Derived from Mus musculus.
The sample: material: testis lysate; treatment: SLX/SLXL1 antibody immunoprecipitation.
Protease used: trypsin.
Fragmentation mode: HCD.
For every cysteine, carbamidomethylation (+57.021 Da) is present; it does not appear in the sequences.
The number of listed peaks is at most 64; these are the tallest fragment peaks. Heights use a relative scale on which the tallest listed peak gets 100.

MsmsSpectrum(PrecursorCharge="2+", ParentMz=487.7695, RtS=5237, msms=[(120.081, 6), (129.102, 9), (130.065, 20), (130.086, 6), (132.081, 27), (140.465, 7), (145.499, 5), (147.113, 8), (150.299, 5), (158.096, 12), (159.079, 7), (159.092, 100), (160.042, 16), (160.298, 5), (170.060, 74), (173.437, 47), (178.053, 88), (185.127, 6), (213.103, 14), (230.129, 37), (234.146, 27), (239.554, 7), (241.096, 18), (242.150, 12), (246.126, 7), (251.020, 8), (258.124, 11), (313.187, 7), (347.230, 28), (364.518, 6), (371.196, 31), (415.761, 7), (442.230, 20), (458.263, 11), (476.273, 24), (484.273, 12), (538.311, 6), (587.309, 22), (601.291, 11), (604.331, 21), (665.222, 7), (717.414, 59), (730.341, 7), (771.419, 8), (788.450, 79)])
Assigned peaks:
y1 +K 147.113
y2 +S 234.146
y3 +L 347.230
y4 +E 476.273
y5 +Q 604.331
y6 +L 717.414
y7 +A 788.450
b2 +WA 258.124
y1-H2O 129.102
y1-NH3 130.086
y4-H2O 458.263
y5-NH3 587.309
y7-NH3 771.419
a2 230.129
internal LQ 242.150
internal ALQ 313.187
internal LQE 371.196
internal ALQE 442.230
imm W 159.092
Proposed peptide: WALQELSK [99%]
PTMs: none; Monoisotopic mass: 973.5233 Da; Error: +1.2 ppm; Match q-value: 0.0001; Species: Mus musculus; Order taken from the database: none